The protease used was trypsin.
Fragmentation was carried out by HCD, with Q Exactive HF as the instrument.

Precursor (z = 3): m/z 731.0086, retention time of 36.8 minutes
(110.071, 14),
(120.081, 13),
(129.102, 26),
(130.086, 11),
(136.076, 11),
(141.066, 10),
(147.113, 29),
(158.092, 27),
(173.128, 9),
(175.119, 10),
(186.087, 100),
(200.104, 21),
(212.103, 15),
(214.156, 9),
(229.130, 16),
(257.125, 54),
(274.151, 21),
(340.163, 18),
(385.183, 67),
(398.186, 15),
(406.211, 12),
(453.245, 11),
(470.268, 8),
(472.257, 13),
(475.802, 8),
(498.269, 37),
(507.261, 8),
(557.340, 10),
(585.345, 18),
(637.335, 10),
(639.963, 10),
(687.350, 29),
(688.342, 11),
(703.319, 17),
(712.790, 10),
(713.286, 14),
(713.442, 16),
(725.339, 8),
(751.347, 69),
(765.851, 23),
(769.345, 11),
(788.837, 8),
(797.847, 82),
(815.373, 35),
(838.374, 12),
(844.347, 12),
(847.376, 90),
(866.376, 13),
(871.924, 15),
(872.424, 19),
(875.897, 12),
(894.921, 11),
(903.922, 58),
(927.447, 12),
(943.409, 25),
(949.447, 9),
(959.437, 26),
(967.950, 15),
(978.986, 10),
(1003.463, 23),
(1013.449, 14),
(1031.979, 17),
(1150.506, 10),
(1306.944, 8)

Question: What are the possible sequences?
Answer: (+57.02)-AGAQIVGINC(+57.02)HFDPM(+15.99)TC(+57.02)VK, 0.85; or none of these, 0.15

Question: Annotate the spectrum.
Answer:
186.087  b2
847.376  y14^2
797.847  y13^2
751.347  y6
385.183  b4
903.922  y15^2
257.125  b3
498.269  b5
147.113  y1
687.350  y6-CH4SO
158.092  a2
129.102  y1-H2O
959.437  y16-NH3^2
765.851  y13-CH4SO^2
1003.463  y17^2
200.104  internal AQ
872.424  y15-CH4SO^2 iso1
1031.979  y18^2
229.130  a3
967.950  y16^2
871.924  y15-CH4SO^2
110.071  Imm-H
1013.449  y8
713.286  y11^2 iso1
866.376  y7
120.081  Imm-F
838.374  y14-H2O^2
406.211  y3
894.921  y15-H2O^2
130.086  y1-NH3
769.345  y12^2
712.790  y11^2
1150.506  y9
637.335  b7-NH3
949.447  y8-CH4SO
788.837  y13-H2O^2
725.339  prec-NH3^3
507.261  y4

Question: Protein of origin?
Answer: Hcy-binding domain-containing protein (F2P81_014125, A0A6A4SN23), residues 242 to 260 (not unique: other genes encoding it, 1).

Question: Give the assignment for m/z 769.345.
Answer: The annotation at m/z 769.345 is y12^2, which stands for the last 12 residues (INCHFDPMTCVK), charge 2+.

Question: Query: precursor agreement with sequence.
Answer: Expected m/z 731.0079; deviation +0.9 ppm.

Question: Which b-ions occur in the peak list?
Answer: b2, b3, b4 and b5.